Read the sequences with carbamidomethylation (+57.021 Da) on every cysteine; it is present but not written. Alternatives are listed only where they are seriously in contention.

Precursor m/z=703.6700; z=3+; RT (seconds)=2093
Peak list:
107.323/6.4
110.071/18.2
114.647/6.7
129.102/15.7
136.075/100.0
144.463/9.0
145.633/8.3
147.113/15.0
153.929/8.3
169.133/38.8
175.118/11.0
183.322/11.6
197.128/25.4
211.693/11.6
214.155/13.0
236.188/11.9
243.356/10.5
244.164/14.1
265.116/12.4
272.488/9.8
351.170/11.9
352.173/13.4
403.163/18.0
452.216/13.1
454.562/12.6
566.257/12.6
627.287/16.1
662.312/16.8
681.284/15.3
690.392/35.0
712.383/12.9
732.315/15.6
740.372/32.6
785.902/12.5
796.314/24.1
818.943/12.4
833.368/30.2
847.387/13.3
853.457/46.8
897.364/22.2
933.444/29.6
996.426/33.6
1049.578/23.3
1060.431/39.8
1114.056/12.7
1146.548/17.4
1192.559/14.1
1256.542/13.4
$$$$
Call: YPQTHLLPVYTDDNTGM(ox)K
Est. probability: 99%
PTMs: oxidation on M17
Theoretical neutral mass: 2107.9885 Da
Precursor mass error: -0.1 ppm
Matched intensity: 63%
Cleavages seen: 11 of 17
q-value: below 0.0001
Assignments: 110.071: Imm-H | 129.102: y(1)-H2O | 136.075: Imm-Y | 147.113: y(1) | 169.133: internal PV-CO | 197.128: internal PV | 265.116: internal YT | 351.170: y(3) | 452.216: y(4) | 566.257: y(5) | 627.287: b(5) | 681.284: y(6) | 690.392: internal PQTHLL | 732.315: y(7)-CH4SO | 740.372: b(6) | 796.314: y(7) | 853.457: b(7) | 897.364: y(8) | 996.426: y(9)-CH4SO | 1049.578: b(9) | 1060.431: y(9) | 1256.542: y(11)

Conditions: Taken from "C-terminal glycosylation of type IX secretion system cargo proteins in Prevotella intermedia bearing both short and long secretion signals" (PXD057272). Organism of origin: Prevotella intermedia ATCC 25611 = DSM 20706. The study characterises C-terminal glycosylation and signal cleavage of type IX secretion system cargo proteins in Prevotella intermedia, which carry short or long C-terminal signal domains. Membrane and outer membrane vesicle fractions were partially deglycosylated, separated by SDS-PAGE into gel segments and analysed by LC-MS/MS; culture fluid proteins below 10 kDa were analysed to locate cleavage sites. Protease used: trypsin. The experiment used Orbitrap Fusion Lumos as its mass spectrometer.